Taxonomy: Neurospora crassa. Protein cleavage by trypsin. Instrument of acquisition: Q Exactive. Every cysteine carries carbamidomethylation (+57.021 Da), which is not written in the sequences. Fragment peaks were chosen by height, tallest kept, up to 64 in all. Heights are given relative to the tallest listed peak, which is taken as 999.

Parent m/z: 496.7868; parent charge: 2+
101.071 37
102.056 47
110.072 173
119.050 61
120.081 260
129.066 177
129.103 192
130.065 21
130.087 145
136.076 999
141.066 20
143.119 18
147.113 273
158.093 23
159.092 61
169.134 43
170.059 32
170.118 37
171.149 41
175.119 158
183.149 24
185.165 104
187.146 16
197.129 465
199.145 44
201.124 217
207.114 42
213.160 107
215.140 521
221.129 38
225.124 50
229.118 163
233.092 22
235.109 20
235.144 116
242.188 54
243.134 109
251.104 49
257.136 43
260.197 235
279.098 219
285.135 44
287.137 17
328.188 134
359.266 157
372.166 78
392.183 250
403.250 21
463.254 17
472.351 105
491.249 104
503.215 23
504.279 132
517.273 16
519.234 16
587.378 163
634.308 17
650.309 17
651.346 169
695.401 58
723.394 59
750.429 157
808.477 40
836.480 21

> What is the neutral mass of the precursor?
Computed: 991.559 Da. Method: (m/z − 1.00728) × 2.

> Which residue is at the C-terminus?
Lysine (K).

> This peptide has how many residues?
Number of residues: 8.

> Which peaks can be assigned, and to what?
y1+ = 147.113; y2+ = 260.197; y3+ = 359.266; y4+ = 472.351; y5+ = 587.378; b2+ = 243.134; b5+ = 634.308; y1-H2O+ = 129.103; y1-NH3+ = 130.087; y2-H2O+ = 242.188; b2-H2O+ = 225.124; b4-H2O+ = 503.215; a1+ = 102.056; a2+ = 215.140; internal IV-CO = 185.165; internal DI-CO = 201.124; internal IV = 213.160; internal DI = 229.118; internal YD-CO = 251.104; internal YD = 279.098; internal DIV = 328.188; internal IYD = 392.183; internal YDIV = 491.249; Imm-Y = 136.076

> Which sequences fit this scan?
EIYDIVLK
How sure: confident, 99%
Other possibilities: -

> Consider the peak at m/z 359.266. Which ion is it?
It is y3+ at m/z 359.266: the last 3 residues (VLK), charge 1+.

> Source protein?
Probable Xaa-Pro aminopeptidase NCU11288 (NCU11288, A7UWH7), residues 292 to 299.

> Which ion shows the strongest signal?
It is Imm-Y at m/z 136.076: the immonium ion of tyrosine.